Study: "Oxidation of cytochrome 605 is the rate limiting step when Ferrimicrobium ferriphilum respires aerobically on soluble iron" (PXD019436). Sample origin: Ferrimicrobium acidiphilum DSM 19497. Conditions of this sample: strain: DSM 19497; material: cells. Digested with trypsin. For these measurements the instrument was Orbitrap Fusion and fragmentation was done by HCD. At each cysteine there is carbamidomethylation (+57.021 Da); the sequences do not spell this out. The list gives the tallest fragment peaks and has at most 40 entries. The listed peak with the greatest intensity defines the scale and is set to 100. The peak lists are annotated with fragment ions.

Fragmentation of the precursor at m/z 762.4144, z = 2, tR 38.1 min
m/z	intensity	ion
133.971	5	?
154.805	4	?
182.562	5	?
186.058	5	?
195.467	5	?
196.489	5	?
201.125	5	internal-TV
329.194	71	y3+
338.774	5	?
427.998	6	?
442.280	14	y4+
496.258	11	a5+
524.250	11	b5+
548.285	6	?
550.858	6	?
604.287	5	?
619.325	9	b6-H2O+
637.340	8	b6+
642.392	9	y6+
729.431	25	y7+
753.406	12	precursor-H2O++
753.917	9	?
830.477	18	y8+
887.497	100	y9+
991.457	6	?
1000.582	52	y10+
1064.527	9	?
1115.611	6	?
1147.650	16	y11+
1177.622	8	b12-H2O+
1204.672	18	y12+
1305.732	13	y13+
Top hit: FATGFLGTSTVIPGR
Match confidence: near certain
Mods: none; Molecular formula: C70H110N18O20; Precursor mass error: -0.1 ppm; Share of listed intensity explained: 82%; Cleavages seen: 10 of 14; Protein match: phosphoribosylaminoimidazolesuccinocarboxamide synthase (purC1, A0A0D8FWD6); Protein's organism: Ferrimicrobium acidiphilum; Measured neutral mass: 1522.814 Da; Order taken from the database: F1-A2, T10-V11, P13-R15